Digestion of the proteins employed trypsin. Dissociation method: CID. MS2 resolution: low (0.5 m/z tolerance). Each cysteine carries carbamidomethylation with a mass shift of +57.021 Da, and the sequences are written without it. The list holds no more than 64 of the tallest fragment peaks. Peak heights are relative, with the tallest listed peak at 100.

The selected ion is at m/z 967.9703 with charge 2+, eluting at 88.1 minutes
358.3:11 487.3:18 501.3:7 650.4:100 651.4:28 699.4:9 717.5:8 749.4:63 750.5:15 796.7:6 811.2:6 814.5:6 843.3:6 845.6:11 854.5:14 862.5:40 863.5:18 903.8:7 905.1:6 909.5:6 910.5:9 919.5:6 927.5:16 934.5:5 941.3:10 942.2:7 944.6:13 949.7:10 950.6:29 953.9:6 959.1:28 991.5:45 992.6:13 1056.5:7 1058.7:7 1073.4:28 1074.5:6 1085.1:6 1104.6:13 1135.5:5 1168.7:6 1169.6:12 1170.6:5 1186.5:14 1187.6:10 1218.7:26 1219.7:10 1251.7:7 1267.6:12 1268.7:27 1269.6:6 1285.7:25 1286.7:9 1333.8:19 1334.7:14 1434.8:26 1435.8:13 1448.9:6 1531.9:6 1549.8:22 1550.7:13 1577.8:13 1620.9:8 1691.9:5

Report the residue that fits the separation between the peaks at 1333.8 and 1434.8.
The spacing of 101.0 matches threonine (T), whose residue mass is 101.0.

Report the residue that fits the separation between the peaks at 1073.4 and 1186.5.
The two peaks differ by 113.1; this matches leucine or isoleucine (L/I), residue mass 113.1.

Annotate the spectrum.
* 358.3 = y_3 +NPK
* 487.3 = y_4 +E
* 650.4 = y_5 +Y
* 749.4 = y_6 +V
* 862.5 = y_7 +I
* 991.5 = y_8 +E
* 1104.6 = y_9 +L
* 1218.7 = y_10 +N
* 1333.8 = y_11 +D
* 1434.8 = y_12 +T
* 1549.8 = y_13 +D
* 1620.9 = y_14 +A
* 811.2 = y_14 2+
* 854.5 = y_15 2+ +S
* 501.3 = b_5
* 717.5 = b_7 +TD
* 944.6 = b_9 +NL
* 1073.4 = b_10 +E
* 1186.5 = b_11 +I
* 1285.7 = b_12 +V
* 1448.9 = b_13 +Y
* 1577.8 = b_14 +E
* 1691.9 = b_15 +N
* 1531.9 = y_13-H2O
* 699.4 = b_7-H2O
* 814.5 = b_8-NH3
* 927.5 = b_9-NH3
* 1056.5 = b_10-NH3
* 1168.7 = b_11-H2O
* 1169.6 = b_11-NH3
* 1267.6 = b_12-H2O
* 1268.7 = b_12-NH3
* 845.6 = y_7-NH3 or y_15-H2O 2+
* 959.1 = prec-H2O 2+
* 651.4 = y_5 M+1
* 750.5 = y_6 M+1
* 863.5 = y_7 M+1
* 992.6 = y_8 M+1
* 1074.5 = b_10 M+1
* 1170.6 = b_11-NH3 M+1
* 1187.6 = b_11 M+1
* 1219.7 = y_10 M+1
* 1269.6 = b_12-NH3 M+1
* 1286.7 = b_12 M+1
* 1334.7 = y_11 M+1
* 1435.8 = y_12 M+1
* 1550.7 = y_13 M+1

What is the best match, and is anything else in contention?
LNSADTDNLEIVYENPK 99%

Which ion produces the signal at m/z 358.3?
m/z: 358.3 | Ion: y_3 | Description: the last 3 residues (NPK), charge 1+